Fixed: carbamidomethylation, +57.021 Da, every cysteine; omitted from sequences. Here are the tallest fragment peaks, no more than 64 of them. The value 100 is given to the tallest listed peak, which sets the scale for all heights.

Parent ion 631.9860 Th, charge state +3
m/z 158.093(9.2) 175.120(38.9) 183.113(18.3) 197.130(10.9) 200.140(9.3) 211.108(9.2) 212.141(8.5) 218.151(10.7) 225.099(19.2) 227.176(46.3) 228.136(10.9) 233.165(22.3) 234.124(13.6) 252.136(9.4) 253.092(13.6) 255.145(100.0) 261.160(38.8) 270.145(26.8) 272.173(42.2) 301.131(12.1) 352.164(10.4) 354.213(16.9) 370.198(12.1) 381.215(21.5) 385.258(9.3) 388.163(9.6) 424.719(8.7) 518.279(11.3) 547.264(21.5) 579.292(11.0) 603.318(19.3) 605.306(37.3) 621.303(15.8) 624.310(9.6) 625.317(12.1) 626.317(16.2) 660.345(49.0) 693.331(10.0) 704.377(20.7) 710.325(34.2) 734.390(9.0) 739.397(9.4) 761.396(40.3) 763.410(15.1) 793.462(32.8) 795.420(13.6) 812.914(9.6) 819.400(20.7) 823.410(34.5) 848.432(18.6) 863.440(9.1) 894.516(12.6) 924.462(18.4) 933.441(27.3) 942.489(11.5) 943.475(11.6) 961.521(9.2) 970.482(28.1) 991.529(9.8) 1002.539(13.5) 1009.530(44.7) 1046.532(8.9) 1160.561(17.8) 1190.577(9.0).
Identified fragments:
- y1 +R, 175.120
- y6, 603.318
- y7 +G, 660.345
- y8 +T, 761.396
- y9 +Y, 924.462
- b4, 547.264
- b5 +Y, 710.325
- b6 +I, 823.410
- b7 +F, 970.482
- y1-17, 158.093
- a6, 795.420
- a7, 942.489
Assignment: QRFDYIFYTGGTNVGR
P(correct): 0.90
Chemical formula: C86H124N24O25 | Share of listed intensity explained: 25% | Backbone bonds with an ion: 8 of 15 | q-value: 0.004 | Organism: Bombyx mori | Order not fixed by the main ion series: Q1-D4, G11-G15

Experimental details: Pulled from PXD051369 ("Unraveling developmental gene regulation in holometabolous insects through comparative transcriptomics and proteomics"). The biological material was derived from Bombyx mori. Sample details: material: whole animal; time: pupa, day 3 post-pupation; stage: pupa. Peptides were produced with trypsin as the protease. Instrument used: Orbitrap Exploris 480. Fragmentation used: HCD.